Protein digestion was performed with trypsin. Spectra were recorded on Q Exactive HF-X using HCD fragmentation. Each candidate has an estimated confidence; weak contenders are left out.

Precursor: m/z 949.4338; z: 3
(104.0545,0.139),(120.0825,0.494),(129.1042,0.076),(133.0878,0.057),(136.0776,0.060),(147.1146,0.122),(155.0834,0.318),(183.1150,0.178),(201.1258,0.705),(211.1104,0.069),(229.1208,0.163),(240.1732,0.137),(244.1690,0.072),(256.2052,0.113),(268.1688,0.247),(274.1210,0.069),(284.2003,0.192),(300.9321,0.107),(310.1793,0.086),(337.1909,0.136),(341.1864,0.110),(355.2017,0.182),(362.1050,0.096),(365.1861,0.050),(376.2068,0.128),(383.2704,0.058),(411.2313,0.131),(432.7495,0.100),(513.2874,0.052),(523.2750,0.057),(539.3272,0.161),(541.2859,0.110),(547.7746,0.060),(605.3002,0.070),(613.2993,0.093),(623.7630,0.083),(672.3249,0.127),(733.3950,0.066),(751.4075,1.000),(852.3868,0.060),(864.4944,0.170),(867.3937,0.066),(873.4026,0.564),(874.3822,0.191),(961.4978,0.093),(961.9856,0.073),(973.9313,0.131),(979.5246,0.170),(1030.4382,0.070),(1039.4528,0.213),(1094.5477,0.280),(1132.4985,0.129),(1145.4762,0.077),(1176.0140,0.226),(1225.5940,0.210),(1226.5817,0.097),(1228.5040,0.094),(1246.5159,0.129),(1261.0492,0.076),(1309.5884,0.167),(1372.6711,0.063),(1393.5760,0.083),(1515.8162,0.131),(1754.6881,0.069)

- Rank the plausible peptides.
  1. EVPGLSWMNEDDTFMDDIPDKTYK 99%

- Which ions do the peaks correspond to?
  - y_6, 751.4075
- a_2, 201.1258
- Imm-F, 120.0825
- int. PG, 155.0834
- y_9, 1094.5477
- int. PGL, 268.1688
- y_19^2, 1176.0140
- y_17^2, 1039.4528
- y_10, 1225.5940
- int. PGLS, 355.2017
- y_7, 864.4944
- y_8, 979.5246
- y_22^2, 1309.5884
- b_2, 229.1208
- y_4, 539.3272
- Imm-M, 104.0545
- y_3, 411.2313
- y_16^2, 973.9313
- y_18^2, 1132.4985
- y_6^2, 376.2068
- int. PGLSWM, 672.3249
- y_1, 147.1146
- int. PDK, 341.1864
- int. PGLSW, 541.2859
- y_7^2, 432.7495
- int. MDD, 362.1050
- y_10^2, 613.2993
- y_2, 310.1793
- y_1-H2O, 129.1042
- int. PDKTY, 605.3002
- y_17-H2O^2, 1030.4382
- b_2-H2O, 211.1104
- int. SW, 274.1210
- y_6-H2O, 733.3950
- y_11, 1372.6711
- y_14^2, 852.3868
- Imm-Y, 136.0776
- y_9^2, 547.7746
- b_4-H2O, 365.1861